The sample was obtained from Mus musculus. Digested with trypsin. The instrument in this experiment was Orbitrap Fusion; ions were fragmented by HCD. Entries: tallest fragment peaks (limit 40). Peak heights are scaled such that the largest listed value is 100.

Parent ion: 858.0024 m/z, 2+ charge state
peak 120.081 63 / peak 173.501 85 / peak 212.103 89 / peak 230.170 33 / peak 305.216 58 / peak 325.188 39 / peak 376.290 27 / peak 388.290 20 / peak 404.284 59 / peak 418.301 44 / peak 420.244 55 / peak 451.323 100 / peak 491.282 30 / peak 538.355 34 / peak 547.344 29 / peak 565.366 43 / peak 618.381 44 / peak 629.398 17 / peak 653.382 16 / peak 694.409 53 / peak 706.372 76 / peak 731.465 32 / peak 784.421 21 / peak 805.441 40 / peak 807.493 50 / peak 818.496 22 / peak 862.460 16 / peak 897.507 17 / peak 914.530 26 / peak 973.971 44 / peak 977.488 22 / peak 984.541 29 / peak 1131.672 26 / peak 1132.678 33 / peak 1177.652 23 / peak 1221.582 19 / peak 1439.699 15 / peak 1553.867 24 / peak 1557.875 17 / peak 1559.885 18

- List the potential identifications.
  (tmtpro)-LEAISIMDSK(tmtpro) (firm)

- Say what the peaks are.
  305.216 (cleaved tag) | 418.301 (b1+) | 451.323 (y1+) | 538.355 (y2+) | 547.344 (b2+) | 618.381 (b3+) | 653.382 (y3+) | 731.465 (b4+) | 784.421 (y4+) | 818.496 (b5+) | 897.507 (y5+) | 984.541 (y6+) | 1177.652 (b8+)
Probable second peptide in the scan: (tmtpro)-DATNVGDEGGFAPNILENK(tmtpro), charge 3, m/z 857.12; its peaks: 491.282 (b2+) | 565.366 (y2+) | 694.409 (y3+) | 706.372 (b4+) | 805.441 (b5+) | 807.493 (y4+) | 862.460 (b6+) | 977.488 (b7+) | 1131.672 (y7+)